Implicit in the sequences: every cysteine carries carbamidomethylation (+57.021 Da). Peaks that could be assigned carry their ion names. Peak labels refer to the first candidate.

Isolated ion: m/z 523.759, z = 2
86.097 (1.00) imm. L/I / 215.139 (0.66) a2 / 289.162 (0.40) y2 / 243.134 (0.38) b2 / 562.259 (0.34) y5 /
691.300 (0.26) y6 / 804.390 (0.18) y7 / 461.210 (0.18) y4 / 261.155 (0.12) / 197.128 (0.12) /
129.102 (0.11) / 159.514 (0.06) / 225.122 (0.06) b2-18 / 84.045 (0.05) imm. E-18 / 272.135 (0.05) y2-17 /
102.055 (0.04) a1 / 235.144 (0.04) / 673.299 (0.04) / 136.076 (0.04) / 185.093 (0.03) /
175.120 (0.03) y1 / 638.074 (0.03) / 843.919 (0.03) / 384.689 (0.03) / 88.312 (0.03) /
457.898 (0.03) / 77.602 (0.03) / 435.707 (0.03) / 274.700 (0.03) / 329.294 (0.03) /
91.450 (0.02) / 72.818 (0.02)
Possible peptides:
  ELLETGDNR (99%)
Elemental formula: C42H71N13O18
Calculated monoisotopic mass: 1045.5040 Da
Bond coverage: 6 of 8
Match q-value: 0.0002
From protein: Proenkephalin-A (PENK, P01210)
Location: 159-167
Species: Homo sapiens
Precursor neutral mass: 1045.503 Da

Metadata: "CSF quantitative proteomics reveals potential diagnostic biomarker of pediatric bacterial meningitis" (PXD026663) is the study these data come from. Sample: Homo sapiens. Sample details: material: cerebrospinal fluid. The enzyme used for digestion was trypsin. The instrument in this experiment was Q Exactive. The software merged each recognised isotope cluster into one peak at charge 1.